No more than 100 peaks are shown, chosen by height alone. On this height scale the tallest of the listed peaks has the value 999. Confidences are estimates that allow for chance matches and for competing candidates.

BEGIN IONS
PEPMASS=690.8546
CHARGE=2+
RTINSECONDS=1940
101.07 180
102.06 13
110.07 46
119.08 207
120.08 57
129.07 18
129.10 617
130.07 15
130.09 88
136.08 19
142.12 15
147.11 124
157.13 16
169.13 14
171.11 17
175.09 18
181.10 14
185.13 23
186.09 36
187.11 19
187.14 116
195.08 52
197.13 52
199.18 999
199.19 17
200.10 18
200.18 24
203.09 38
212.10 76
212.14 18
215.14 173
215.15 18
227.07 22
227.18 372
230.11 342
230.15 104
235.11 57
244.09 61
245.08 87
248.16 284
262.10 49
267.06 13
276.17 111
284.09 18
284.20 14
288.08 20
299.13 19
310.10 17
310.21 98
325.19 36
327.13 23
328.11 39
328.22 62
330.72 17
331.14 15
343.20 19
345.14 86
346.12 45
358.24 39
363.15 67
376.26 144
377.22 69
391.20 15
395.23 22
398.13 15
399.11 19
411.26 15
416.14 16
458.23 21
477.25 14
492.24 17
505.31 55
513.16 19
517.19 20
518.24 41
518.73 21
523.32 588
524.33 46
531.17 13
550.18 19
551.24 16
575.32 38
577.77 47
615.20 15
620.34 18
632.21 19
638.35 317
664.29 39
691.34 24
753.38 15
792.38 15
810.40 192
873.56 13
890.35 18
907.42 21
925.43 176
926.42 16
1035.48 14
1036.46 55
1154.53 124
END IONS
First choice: IITQDGDN[Deamidated]FKTK
Estimated confidence: very high
Modified residues: deamidation on N8; Molecular formula: C60H97N15O22; Theoretical neutral mass: 1379.6933 Da; Cleavages seen: 10 of 11; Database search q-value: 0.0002; Source protein: Retinol-binding protein 2 (Rbp2, Q08652); Neutral mass: 1379.695 Da; Order not fixed by the main ion series: none
Annotated peaks: {"147.11": "y1", "248.16": "y2", "376.26": "y3", "523.32": "y4", "638.35": "y5", "753.38": "y6", "810.40": "y7", "925.43": "y8", "1154.53": "y10", "577.77": "y10(2+)", "227.18": "b2", "328.22": "b3", "129.10": "y1-18", "130.09": "y1-17", "230.15": "y2-18", "358.24": "y3-18", "505.31": "y4-18", "620.34": "y5-18", "792.38": "y7-18", "907.42": "y8-18", "1035.48": "y9-18", "1036.46": "y9-17", "518.24": "y9-18(2+)", "518.73": "y9-17(2+)", "310.21": "b3-18", "199.18": "a2", "187.14": "int IT-28", "197.13": "int IT-18", "212.10": "int TQ-18", "215.14": "int IT", "230.11": "int TQ", "244.09": "int QD", "276.17": "int FK", "288.08": "int DGD", "325.19": "int ITQ-18", "327.13": "int TQD-18", "343.20": "int ITQ", "345.14": "int TQD", "377.22": "int FKT", "391.20": "int N[Deamidated]FK", "416.14": "int QDGD", "458.23": "int ITQD", "492.24": "int N[Deamidated]FKT", "101.07": "immonium Q", "120.08": "immonium F", "200.18": "a2 iso1", "524.33": "y4 iso1", "926.42": "y8 iso1"}

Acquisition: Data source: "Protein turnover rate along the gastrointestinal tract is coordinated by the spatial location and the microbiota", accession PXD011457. The origin of the sample is Mus musculus. Sample conditions: fraction: SAX fraction pH 11. Peptides were generated by digestion with trypsin. Fragmented using HCD.